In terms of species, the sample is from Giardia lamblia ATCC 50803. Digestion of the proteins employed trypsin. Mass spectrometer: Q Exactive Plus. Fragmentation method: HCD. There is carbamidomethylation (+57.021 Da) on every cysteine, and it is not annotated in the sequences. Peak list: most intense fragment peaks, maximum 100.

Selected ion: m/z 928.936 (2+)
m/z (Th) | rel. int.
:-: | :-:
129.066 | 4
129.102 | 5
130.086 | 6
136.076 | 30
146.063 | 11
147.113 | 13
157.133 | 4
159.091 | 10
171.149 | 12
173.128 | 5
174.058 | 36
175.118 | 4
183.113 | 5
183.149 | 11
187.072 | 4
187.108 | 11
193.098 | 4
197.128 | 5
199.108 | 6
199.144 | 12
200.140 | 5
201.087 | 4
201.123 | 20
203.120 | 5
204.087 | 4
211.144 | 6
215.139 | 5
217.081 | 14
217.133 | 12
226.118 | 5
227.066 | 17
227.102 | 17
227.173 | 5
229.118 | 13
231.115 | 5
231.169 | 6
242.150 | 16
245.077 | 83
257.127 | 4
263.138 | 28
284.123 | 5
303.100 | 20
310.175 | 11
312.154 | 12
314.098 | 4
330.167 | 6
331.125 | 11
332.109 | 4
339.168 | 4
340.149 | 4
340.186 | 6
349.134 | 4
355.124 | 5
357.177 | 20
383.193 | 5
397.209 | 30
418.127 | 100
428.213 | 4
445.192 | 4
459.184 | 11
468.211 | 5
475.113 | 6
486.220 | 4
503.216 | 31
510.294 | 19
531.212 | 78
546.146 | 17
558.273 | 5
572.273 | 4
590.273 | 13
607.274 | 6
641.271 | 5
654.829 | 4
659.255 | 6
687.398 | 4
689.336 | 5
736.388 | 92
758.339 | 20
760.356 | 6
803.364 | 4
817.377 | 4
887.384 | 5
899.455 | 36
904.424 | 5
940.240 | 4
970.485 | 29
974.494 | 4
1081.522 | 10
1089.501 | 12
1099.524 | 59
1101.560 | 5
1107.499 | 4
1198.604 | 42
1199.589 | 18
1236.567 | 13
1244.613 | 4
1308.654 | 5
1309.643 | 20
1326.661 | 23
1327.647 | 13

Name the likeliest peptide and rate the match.
#1 [+42.0106]-MEDIQVEAYPELSYK, probability 99%

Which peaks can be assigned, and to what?
y1 147.113 | y2 310.175 | y3 397.209 | y4 510.294 | y6 736.388 | y7 899.455 | y8 970.485 | y9 1099.524 | y10 1198.604 | y11 1326.661 | b1 174.058 | b2 303.100 | b3 418.127 | b4 531.212 | b6 758.339 | b7 887.384 | y1-H2O 129.102 | y1-NH3 130.086 | y9-H2O 1081.522 | y11-H2O 1308.654 | y11-NH3 1309.643 | y11-H2O++ 654.829 | b5-H2O 641.271 | a1 146.063 | a4 503.216 | int LS-CO 173.128 | int LS-H2O 183.113 | int PE-CO 199.108 | int EA 201.087 | int LS 201.123 | int ED-CO 217.081 | int ED-H2O 227.066 | int PE 227.102 | int DI 229.118 | int IQ 242.150 | int ED 245.077 | int ELS-H2O 312.154 | int ELS 330.167 | int PEL 340.186 | int DIQ 357.177 | int QVEA 428.213 | int EDIQ 486.220 | immonium Y 136.076

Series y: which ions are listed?
y1, y2, y3, y4, y6, y7, y8, y9, y10 and y11.

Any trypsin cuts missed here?
None present.

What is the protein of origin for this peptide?
Kinase, AGC PKA (GL50803_0011214, E2RTP0, Giardia intestinalis), residues 1 to 15.

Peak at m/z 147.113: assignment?
m/z 147.113 is identified as y1, representing the last residue (K), charge 1+.